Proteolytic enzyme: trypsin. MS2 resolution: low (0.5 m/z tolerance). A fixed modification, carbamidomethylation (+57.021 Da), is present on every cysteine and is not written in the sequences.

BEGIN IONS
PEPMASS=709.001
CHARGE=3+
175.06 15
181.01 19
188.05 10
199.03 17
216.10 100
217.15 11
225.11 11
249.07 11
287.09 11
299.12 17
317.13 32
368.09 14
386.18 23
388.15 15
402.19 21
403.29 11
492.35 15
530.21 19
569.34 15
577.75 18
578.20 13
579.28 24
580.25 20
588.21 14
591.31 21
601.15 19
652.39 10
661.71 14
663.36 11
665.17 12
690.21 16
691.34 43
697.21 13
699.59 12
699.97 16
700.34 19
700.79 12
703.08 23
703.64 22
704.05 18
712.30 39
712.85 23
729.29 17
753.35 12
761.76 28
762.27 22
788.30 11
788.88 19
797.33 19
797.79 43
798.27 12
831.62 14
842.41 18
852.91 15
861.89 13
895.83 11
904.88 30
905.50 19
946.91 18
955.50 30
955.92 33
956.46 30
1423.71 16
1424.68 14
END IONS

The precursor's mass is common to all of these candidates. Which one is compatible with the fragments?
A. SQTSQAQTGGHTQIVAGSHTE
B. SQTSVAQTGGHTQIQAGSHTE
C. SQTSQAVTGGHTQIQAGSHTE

Chosen: C (SQTSQAVTGGHTQIQAGSHTE). How many b and y ions does each candidate match? 15 for A, 16 for B and 18 for C.

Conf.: high
Peak annotations: 188.05 (a2), 199.03 (b2-NH3), 216.10 (b2), 249.07 (y2), 299.12 (b3-H2O), 317.13 (b3), 368.09 (y3-H2O), 386.18 (y3), 530.21 (y5), 578.20 (b12++), 601.15 (y6), 661.71 (y13++), 712.30 (y14++), 729.29 (y7), 761.76 (y15++), 797.79 (y16++), 842.41 (y8), 904.88 (y18++), 955.92 (y19++), 1423.71 (y14), 1424.68 (y14 isotope)